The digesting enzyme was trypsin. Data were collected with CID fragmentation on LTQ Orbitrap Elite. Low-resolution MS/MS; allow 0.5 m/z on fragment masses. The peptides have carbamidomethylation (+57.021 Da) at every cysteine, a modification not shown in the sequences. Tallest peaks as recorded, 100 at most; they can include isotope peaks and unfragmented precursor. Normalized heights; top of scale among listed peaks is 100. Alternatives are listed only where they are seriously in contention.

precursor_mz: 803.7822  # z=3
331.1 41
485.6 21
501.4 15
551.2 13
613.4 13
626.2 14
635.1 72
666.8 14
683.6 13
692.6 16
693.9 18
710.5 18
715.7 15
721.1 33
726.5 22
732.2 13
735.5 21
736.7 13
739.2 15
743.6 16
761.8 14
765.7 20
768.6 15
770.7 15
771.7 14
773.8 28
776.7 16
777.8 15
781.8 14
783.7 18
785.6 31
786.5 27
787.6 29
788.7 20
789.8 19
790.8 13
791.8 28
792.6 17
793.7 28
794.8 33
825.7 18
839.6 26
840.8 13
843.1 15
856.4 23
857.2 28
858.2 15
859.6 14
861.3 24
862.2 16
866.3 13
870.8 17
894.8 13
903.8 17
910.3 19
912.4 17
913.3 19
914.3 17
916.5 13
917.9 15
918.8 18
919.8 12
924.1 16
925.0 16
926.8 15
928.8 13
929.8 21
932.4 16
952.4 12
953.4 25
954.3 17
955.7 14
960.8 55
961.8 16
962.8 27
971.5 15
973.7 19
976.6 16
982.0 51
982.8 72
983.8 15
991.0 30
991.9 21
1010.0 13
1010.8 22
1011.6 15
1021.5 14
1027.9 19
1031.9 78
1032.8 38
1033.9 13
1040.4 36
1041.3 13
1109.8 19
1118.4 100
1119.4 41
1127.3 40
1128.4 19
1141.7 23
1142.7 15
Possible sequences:
1. CGIVGAIAQRDVAEILLEGLRR (prob. 0.90)
Modifications: only the fixed ones | Elemental formula: C103H181N33O31S | Error: -3.1 ppm | Matched intensity: 18% | Cleavages seen: 8 of 21 | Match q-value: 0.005 | Observed mass: 2408.325 Da | Stretches of unproven order: C1-A6, I7-Q9, V12-E14, L17-E18, G19-R21
Fragment annotation: 501.4: y4 | 743.6: y6 | 635.1: y11²⁺ | 692.6: y12²⁺ | 770.7: y13²⁺ | 926.8: y16²⁺ | 1141.7: b11 | 721.1: b14²⁺ | 1118.4: b21²⁺ | 331.1: y2 or b3 | 1040.4: y19²⁺ or b20²⁺ | 1142.7: b11 13C